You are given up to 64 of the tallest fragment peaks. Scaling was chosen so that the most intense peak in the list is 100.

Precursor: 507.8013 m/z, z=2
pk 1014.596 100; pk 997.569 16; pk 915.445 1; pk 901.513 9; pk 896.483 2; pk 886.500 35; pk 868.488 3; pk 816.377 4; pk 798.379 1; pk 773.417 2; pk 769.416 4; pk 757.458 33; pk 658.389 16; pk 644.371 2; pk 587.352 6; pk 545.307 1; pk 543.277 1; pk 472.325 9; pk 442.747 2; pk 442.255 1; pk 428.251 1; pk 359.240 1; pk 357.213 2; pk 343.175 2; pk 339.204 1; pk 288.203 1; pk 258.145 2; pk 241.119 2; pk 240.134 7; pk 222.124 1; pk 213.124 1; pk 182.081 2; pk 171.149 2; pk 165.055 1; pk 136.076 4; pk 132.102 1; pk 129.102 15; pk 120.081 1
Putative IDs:
  KEVADAIRL (99%)
PTMs: none
Molecular formula: C44H79N13O14
Error: +1.1 ppm
Explained intensity: 74%
Bond coverage: 7 of 8
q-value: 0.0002
Protein's organism: Homo sapiens
Annotated peaks: y(1) 132.102, b(2)-H2O 240.134, b(2)-NH3 241.119, b(2) 258.145, y(2) 288.203, b(3)-H2O 339.204, b(3) 357.213, b(4) 428.251, b(8)++ 442.255, y(4) 472.325, b(5) 543.277, y(5) 587.352, y(6) 658.389, y(7) 757.458, y(8)-H2O 868.488, y(8) 886.500, parent 1014.596

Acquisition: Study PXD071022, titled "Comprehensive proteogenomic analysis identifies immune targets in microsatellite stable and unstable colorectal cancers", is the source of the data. Sample organism: Homo sapiens. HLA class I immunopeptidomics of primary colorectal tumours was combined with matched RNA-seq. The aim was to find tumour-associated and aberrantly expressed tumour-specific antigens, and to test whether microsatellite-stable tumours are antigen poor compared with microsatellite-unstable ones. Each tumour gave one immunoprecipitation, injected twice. Conditions of this sample: material: primary tumor tissue (large intestine); clinical group: colorectal adenocarcinoma; extract: HLA class I peptides (W6/32 immunoprecipitation). Measurement was carried out with no protease digestion. Note that the instrument was Orbitrap Ascend.